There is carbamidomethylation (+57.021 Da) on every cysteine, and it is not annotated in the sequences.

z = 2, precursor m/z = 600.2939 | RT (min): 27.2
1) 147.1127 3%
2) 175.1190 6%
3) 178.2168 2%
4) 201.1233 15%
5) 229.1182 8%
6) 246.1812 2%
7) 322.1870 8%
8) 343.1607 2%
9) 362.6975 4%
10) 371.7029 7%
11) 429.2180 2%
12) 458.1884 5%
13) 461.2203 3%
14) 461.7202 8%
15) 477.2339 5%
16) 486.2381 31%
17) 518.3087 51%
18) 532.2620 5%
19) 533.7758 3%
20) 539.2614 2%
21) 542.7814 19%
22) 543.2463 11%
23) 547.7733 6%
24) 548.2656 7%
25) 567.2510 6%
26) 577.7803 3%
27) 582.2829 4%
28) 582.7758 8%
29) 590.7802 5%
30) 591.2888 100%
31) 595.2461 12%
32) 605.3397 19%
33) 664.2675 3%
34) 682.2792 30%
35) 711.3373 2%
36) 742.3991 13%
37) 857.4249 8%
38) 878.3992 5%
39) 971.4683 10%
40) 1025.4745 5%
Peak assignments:
mz,ion
175.1190,y1
201.1233,a2
229.1182,b2
322.1870,y2
343.1607,b3
362.6975,y6-H2O 2+
371.7029,y6 2+
429.2180,y7 2+
458.1884,b4
477.2339,y8-H2O 2+
486.2381,y8 2+
518.3087,y4
533.7758,y9-H2O 2+
542.7814,y9 2+
567.2510,a5
591.2888,parent-H2O 2+
595.2461,b5
605.3397,y5
664.2675,b6-H2O
682.2792,b6
742.3991,y6
857.4249,y7
878.3992,b8
971.4683,y8
1025.4745,b9
Peptide: DINDHSPVFR - very strong
Chemical formula: C52H78N16O17
Monoisotopic mass: 1198.5731 Da
Precursor error: +0.1 ppm
Matched intensity: 84%
Backbone bonds with an ion: 8 of 9

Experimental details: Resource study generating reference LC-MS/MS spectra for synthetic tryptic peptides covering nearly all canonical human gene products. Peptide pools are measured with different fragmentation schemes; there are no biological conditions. Conditions of this sample: run type: standard. Method used for fragmentation: HCD. No biological sample was used; the peptides were synthesised.